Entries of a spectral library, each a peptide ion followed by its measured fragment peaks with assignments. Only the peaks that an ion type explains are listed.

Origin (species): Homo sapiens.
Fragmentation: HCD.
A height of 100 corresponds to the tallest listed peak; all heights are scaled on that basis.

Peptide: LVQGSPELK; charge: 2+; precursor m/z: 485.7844
129.103, 2 y1-H2O
147.114, 7 y1
185.166, 100 a2
186.088, 1 int QG
213.161, 57 b2
227.102, 1 int PE
228.135, 4 int VQ
243.651, 4 y4^2
260.198, 10 y2
341.221, 13 b3
370.702, 27 y7-H2O^2
379.708, 38 y7^2
389.241, 3 y3
398.240, 1 b4
429.242, 10 y8^2
476.784, 2 parent-H2O^2
573.328, 5 y5
630.349, 53 y6
740.401, 10 y7-H2O
741.382, 34 y7-NH3
758.408, 92 y7
857.479, 6 y8
ID confidence: 99%

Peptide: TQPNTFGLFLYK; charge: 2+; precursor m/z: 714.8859
129.103, 3 y1-H2O
136.077, 8 Imm-Y
147.114, 10 y1
202.120, 8 a2
212.104, 36 b2-H2O
213.088, 5 b2-NH3
230.115, 79 b2
310.177, 15 y2
313.153, 18 int PNT
423.262, 5 y3
570.331, 18 y4
591.327, 18 y10-H2O^2
591.825, 22 y10-H2O^2 iso1
600.330, 35 y10^2
600.832, 35 y10^2 iso1
630.331, 3 int PNTFGL
683.414, 4 y5
740.439, 25 y6
887.510, 19 y7
988.553, 25 y8
1084.594, 5 y9-H2O
1102.594, 12 y9
1181.639, 8 y10-H2O
1182.644, 10 y10-H2O iso1
1199.654, 100 y10
ID confidence: 99%

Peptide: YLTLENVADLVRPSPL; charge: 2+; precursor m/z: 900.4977
136.075, 24 Imm-Y
187.144, 14 int LT-CO
215.139, 14 int LT
229.154, 35 y2
244.092, 4 int EN
249.159, 36 a2
277.154, 28 b2
344.181, 8 int TLE
357.176, 4 int LEN
360.191, 27 b3-H2O
378.201, 27 b3
413.240, 11 y4
458.220, 4 int TLEN
473.276, 8 b4-H2O
552.314, 4 y5-NH3
569.339, 56 y5
602.319, 5 b5-H2O
620.328, 5 b5
668.408, 21 y6
717.344, 6 b6-NH3
781.491, 30 y7
816.415, 5 b7-NH3
833.438, 7 b7
896.518, 34 y8
967.555, 100 y9
1066.623, 24 y10
1163.641, 5 y11-NH3
1180.666, 46 y11
1291.697, 5 y12-H2O
1309.708, 35 y12
1387.757, 13 b12
1422.791, 14 y13
1523.840, 14 y14
ID confidence: 99%